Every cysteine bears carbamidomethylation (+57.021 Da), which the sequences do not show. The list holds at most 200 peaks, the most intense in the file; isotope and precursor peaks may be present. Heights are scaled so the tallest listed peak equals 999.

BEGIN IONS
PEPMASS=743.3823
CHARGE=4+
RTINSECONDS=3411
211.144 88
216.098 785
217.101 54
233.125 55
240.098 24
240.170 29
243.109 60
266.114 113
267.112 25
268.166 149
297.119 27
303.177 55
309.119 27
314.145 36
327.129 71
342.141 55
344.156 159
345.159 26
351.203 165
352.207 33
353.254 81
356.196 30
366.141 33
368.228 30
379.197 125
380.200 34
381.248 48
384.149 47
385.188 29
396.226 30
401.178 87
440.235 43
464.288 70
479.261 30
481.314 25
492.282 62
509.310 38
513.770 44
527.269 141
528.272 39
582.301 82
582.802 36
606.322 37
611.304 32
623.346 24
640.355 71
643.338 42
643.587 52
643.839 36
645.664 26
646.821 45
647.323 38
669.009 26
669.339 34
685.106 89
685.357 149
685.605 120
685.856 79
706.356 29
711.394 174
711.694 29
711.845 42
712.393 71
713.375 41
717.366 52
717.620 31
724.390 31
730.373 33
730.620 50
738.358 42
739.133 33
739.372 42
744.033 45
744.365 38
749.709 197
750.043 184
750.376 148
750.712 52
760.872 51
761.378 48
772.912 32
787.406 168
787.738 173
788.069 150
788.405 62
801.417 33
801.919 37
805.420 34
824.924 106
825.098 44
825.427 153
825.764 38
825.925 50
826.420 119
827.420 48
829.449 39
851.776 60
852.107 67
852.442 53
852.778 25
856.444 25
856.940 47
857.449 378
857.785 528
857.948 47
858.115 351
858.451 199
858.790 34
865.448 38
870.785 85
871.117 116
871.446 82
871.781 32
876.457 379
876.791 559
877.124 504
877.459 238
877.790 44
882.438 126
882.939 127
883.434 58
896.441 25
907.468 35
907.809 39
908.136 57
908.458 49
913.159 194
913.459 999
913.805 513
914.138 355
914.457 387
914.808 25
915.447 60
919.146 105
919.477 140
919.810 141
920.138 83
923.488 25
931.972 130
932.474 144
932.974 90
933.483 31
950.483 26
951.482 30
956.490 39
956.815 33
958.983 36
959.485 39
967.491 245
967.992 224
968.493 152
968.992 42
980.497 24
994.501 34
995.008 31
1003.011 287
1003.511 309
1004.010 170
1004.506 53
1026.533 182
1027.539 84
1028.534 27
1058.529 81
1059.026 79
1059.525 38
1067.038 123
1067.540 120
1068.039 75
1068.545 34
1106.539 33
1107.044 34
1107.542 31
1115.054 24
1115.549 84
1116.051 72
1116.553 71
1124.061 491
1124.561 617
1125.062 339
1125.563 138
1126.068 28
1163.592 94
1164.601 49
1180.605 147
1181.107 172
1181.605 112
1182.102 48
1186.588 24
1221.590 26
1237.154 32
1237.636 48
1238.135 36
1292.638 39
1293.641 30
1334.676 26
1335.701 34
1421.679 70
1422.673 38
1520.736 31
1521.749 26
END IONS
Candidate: SQQGPLINQAAVDKVEEHISDAISHGAR, near certain
Monoisotopic mass: 2969.4955 Da; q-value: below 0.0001; Protein's organism: Photorhabdus laumondii; Residues whose order the peaks leave open: S1-Q2, I19-S20, G26-R28
Assignments:
* 211.144 = int. PL
* 216.098 = b2
* 217.101 = b2 isotope
* 243.109 = int. NQ
* 267.112 = int. EH
* 268.166 = int. GPL
* 303.177 = y3
* 314.145 = int. QQG
* 327.129 = b3-NH3
* 344.156 = b3
* 345.159 = b3 isotope
* 356.196 = y7 2+
* 381.248 = int. GPLI
* 384.149 = b4-NH3
* 385.188 = int. NQAA
* 396.226 = int. QGPL
* 401.178 = b4
* 440.235 = y4
* 513.770 = y10 2+
* 527.269 = y5
* 528.272 = y5 isotope
* 582.301 = y11 2+
* 582.802 = y11 2+ isotope
* 640.355 = y6
* 646.821 = y12 2+
* 647.323 = y12 2+ isotope
* 669.009 = y19 3+
* 669.339 = y19 3+ isotope
* 711.394 = y7
* 711.694 = y20 3+
* 712.393 = y7 isotope
* 717.366 = b14-NH3 2+
* 749.709 = y21 3+
* 750.043 = y21 3+ isotope
* 750.376 = y21 3+ 2nd isotope
* 750.712 = y21 3+ 3rd isotope
* 760.872 = y14 2+
* 761.378 = y14 2+ isotope
* 787.406 = y22 3+
* 787.738 = y22 3+ isotope
* 788.069 = y22 3+ 2nd isotope
* 788.405 = y22 3+ 3rd isotope
* 824.924 = y15 2+
* 825.098 = y23 3+
* 825.427 = y15 2+ isotope
* 825.925 = y15 2+ 2nd isotope
* 826.420 = y8
* 827.420 = y8 isotope
* 857.449 = y24 3+
* 857.785 = y24 3+ isotope
* 858.115 = y24 3+ 2nd isotope
* 858.451 = y24 3+ 3rd isotope
* 876.457 = y25 3+
* 876.791 = y25 3+ isotope
* 877.124 = y25 3+ 2nd isotope
* 877.459 = y25 3+ 3rd isotope
* 882.438 = y16 2+
* 882.939 = y16 2+ isotope
* 883.434 = y16 2+ 2nd isotope
* 919.146 = y26 3+
* 919.477 = y26 3+ isotope
* 919.810 = y26 3+ 2nd isotope
* 920.138 = y26 3+ 3rd isotope
* 931.972 = y17 2+
* 932.474 = y17 2+ isotope
* 932.974 = y17 2+ 2nd isotope
* 933.483 = y17 2+ 3rd isotope
* 958.983 = y18-NH3 2+
* 959.485 = y18-NH3 2+ isotope
* 967.491 = y18 2+
* 967.992 = y18 2+ isotope
* 968.493 = y18 2+ 2nd isotope
* 968.992 = y18 2+ 3rd isotope
* 994.501 = y19-NH3 2+
* 995.008 = y19-NH3 2+ isotope
* 1003.011 = y19 2+
* 1003.511 = y19 2+ isotope
* 1004.010 = y19 2+ 2nd isotope
* 1004.506 = y19 2+ 3rd isotope
* 1026.533 = y10
* 1027.539 = y10 isotope
* 1028.534 = y10 2nd isotope
* 1058.529 = y20-NH3 2+
* 1059.026 = y20-NH3 2+ isotope
* 1059.525 = y20-NH3 2+ 2nd isotope
* 1067.038 = y20 2+
* 1067.540 = y20 2+ isotope
* 1068.039 = y20 2+ 2nd isotope
* 1068.545 = y20 2+ 3rd isotope
* 1115.054 = y21-H2O 2+
* 1115.549 = y21-NH3 2+
* 1116.051 = y21-NH3 2+ isotope
* 1116.553 = y21-NH3 2+ 2nd isotope
* 1124.061 = y21 2+
* 1124.561 = y21 2+ isotope
* 1125.062 = y21 2+ 2nd isotope
* 1125.563 = y21 2+ 3rd isotope
* 1163.592 = y11
* 1164.601 = y11 isotope
* 1180.605 = y22 2+
* 1181.107 = y22 2+ isotope
* 1181.605 = y22 2+ 2nd isotope
* 1182.102 = y22 2+ 3rd isotope
* 1237.154 = y23 2+
* 1237.636 = y23 2+ isotope
* 1238.135 = y23 2+ 2nd isotope
* 1292.638 = y12
* 1293.641 = y12 isotope
* 1334.676 = b25 2+
* 1421.679 = y13
* 1422.673 = y13 isotope
* 1520.736 = y14
* 1521.749 = y14 isotope

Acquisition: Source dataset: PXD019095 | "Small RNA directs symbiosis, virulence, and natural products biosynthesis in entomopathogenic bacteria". The biological source of the sample is Photorhabdus laumondii. Proteins were cut into peptides with trypsin. Spectra from Q Exactive.